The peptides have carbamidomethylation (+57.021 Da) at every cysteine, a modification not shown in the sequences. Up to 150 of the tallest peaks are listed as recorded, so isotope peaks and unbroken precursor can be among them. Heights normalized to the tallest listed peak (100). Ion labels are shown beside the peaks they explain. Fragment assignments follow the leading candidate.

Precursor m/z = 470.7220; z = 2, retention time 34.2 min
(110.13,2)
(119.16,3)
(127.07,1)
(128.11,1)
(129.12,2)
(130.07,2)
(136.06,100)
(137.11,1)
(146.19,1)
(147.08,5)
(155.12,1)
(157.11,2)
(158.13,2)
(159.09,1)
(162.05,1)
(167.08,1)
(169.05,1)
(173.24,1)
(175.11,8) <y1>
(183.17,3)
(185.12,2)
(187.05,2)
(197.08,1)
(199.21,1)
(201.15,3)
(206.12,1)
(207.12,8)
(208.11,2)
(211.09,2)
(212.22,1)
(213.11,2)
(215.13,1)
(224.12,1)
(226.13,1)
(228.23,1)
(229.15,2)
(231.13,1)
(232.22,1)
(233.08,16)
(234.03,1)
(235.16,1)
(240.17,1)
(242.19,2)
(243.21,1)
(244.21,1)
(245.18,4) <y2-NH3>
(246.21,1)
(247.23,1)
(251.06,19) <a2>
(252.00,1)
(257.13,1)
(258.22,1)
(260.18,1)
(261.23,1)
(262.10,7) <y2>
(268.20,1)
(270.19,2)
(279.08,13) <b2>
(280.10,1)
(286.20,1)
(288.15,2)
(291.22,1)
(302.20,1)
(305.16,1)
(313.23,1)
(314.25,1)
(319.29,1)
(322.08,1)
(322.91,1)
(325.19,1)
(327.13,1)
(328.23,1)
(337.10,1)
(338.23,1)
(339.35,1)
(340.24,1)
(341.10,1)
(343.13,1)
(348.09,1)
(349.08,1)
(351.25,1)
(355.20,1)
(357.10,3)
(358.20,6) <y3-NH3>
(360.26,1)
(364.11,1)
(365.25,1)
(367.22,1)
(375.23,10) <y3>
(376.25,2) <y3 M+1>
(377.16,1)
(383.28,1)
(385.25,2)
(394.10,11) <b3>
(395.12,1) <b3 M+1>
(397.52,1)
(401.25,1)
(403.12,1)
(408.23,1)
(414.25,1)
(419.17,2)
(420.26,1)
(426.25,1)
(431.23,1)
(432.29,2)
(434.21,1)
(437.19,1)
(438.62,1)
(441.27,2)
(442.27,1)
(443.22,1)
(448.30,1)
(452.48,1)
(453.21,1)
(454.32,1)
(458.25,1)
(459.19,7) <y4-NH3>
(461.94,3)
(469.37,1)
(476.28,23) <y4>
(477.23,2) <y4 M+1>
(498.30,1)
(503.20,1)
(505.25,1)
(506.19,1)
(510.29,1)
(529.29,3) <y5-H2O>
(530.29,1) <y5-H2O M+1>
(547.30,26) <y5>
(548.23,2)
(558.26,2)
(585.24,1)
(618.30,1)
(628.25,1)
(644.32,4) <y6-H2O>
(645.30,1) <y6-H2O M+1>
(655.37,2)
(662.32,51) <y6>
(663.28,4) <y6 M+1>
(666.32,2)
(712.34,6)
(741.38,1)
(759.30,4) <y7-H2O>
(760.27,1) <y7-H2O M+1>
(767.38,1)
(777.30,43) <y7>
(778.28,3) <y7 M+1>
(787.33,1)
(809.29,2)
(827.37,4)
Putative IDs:
- YDDATLSR (0.99)
Modified residues: none; Theoretical neutral mass: 939.4298 Da; Precursor mass error: -0.3 ppm; Matched intensity: 47%; Bond coverage: 7 of 7; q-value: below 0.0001; Order not fixed by the main ion series: none

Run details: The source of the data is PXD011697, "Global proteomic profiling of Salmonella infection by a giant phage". Sample species: Salmonella phage SPN3US. The sample: material: cells; medium: M9CA medium with glucose. Proteins were subjected to digestion with trypsin. Source instrument: Orbitrap Fusion Lumos. Low-resolution MS/MS; allow 0.5 m/z on fragment masses.